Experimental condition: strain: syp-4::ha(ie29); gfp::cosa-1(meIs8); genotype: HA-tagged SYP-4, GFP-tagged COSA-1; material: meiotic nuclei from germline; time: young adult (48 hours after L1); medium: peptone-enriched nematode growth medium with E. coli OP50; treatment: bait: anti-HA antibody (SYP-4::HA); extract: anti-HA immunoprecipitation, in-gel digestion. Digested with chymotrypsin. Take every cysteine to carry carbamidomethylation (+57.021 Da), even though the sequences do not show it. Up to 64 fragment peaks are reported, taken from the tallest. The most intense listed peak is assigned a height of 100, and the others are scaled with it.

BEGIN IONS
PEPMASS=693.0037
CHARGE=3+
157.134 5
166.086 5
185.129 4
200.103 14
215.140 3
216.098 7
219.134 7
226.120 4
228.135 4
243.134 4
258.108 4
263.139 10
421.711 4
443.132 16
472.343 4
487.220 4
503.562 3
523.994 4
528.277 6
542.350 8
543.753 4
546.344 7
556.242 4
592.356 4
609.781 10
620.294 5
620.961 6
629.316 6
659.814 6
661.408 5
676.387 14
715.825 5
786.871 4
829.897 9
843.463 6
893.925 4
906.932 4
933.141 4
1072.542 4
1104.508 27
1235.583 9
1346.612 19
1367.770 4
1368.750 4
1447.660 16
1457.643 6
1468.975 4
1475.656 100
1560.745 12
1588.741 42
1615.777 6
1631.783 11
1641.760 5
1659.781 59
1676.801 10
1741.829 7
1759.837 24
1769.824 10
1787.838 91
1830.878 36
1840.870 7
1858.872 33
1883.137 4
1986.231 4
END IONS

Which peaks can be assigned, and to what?
y2 = 219.134, y11 = 1235.583, b7²⁺ = 421.711, b9 = 1104.508, b10²⁺ = 609.781, b11 = 1346.612, b12 = 1475.656, b13 = 1588.741, b14 = 1659.781, b15 = 1787.838, b16 = 1858.872, b9-H2O²⁺ = 543.753, b12-H2O = 1457.643, b14-H2O = 1641.760, b15-H2O = 1769.824, b16-H2O = 1840.870, a12 = 1447.660, a13 = 1560.745, a14 = 1631.783, a15 = 1759.837, a16 = 1830.878, int IA-CO = 157.134, int IA = 185.129, int AQ = 200.103, int EI-CO = 215.140, int EI = 243.134, int QE = 258.108

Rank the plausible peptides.
#1 EREVGRDFDNQEIAQAIS (firm)

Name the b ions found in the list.
b7, b9, b10, b11, b12, b13, b14, b15 and b16.

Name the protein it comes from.
Putative deoxyribose-phosphate aldolase (F09E5.3, Q19264), residues 26 to 43.